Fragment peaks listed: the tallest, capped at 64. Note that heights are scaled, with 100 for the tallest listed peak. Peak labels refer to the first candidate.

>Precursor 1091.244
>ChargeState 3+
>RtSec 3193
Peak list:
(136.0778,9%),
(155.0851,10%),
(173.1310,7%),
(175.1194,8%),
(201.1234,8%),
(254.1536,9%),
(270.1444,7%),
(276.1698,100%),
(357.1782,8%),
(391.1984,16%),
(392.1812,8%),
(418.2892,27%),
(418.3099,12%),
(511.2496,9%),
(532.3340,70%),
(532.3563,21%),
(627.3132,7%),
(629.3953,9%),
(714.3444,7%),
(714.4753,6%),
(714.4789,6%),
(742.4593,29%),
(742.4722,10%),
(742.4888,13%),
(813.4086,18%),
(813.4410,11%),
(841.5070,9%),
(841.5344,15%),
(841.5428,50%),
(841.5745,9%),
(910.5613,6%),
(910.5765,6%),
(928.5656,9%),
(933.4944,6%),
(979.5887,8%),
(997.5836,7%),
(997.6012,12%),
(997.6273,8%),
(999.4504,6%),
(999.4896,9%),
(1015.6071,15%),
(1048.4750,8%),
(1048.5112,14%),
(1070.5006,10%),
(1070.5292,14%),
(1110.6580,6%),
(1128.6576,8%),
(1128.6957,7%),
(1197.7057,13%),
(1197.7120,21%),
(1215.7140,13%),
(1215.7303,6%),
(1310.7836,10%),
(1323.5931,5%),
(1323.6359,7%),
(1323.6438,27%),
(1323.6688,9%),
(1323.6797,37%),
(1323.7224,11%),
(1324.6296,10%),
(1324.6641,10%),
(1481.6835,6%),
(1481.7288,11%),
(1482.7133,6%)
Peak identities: y1 +R (175.12), y2 +T (276.17), y3 +N[Deamidated] (391.20), y5 +HV (627.31), y6 +S (714.34), y7 +V (813.41), y9 +AD (999.49), y10 +A (1070.53), y13 +PGV (1323.67), y15 +GT (1481.73), b1 +[iTRAQ8plex]-L (418.29), b2 +N (532.33), b3 +P (629.40), b4 +L (742.47), b5 +V (841.54), b6 +S (928.57), b7 +S (1015.61), b8 +L (1128.70), b9 +S (1215.73), b6-H2O (910.56), b7-H2O (997.60), b9-H2O (1197.71), b10-H2O (1310.78), a4 (714.48), int(SL) (201.12), int(DIAG) (357.18), int(LYD) (392.18), int(PGVAAD) (511.25), immonium Y (136.08)
What it could be:
* [iTRAQ8plex]-LNPLVSSLSLYDIAGTPGVAADVSHVN[Deamidated]TR (near certain)
Modifications: an iTRAQ 8-plex tag on the N-terminus and deamidation on N27 | Monoisotopic mass: 3270.7403 Da | Cleavages seen: 19 of 28 | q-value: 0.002 | Organism: Arachis hypogaea | Neutral mass: 3270.710 Da

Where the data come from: Species sampled: Arachis hypogaea. Recorded for this sample: run type: fraction series; material: shell; extract: high-pH reversed-phase peptide fraction; itraq channels: mixed treatment conditions. Protease: trypsin. The instrument used was TripleTOF 5600.